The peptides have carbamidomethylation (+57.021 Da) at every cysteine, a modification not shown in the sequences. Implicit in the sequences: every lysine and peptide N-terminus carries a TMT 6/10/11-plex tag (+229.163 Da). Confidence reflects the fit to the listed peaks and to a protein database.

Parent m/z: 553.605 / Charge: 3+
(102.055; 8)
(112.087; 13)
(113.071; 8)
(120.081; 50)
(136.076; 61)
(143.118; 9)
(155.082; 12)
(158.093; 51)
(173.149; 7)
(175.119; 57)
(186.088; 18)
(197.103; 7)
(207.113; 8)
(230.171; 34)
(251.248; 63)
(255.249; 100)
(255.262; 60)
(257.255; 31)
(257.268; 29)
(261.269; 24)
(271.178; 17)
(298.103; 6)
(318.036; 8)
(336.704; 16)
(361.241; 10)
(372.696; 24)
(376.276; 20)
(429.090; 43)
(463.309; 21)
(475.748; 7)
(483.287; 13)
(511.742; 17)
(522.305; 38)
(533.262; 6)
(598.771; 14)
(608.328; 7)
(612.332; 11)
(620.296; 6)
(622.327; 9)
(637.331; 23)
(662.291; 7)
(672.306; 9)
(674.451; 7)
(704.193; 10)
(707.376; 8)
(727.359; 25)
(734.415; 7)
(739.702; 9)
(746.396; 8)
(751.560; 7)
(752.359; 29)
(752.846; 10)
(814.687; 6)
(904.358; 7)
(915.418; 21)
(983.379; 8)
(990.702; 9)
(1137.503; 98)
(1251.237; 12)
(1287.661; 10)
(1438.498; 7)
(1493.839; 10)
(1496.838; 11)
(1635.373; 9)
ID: GGREDYDDSFLR
Estimated confidence: fairly high, 90%
Chemical formula: C68[13C]4H108N19[15N]O25
Share of listed intensity explained: 45%
Bond coverage: 5 of 11
Precursor neutral mass: 1657.793 Da
Order taken from the database: G1-D5, S9-L11
Fragment ions:
* 102.055 = imm E
* 112.087 = imm R-NH3
* 120.081 = imm F
* 136.076 = imm Y
* 158.093 = y1-NH3+
* 175.119 = y1+
* 230.171 = cleaved tag
* 271.178 = y2-NH3+
* 372.696 = b5++
* 483.287 = b3-NH3+
* 511.742 = b7++
* 522.305 = y4+
* 612.332 = b4-NH3+
* 637.331 = y5+
* 727.359 = b5-NH3+
* 752.359 = y6+
* 915.418 = y7+
* 1137.503 = b8+

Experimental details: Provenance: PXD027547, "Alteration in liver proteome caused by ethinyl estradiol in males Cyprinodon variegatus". Sample from Cyprinodon variegatus. The proteins were cleaved with trypsin. For these measurements the instrument was LTQ Orbitrap Elite.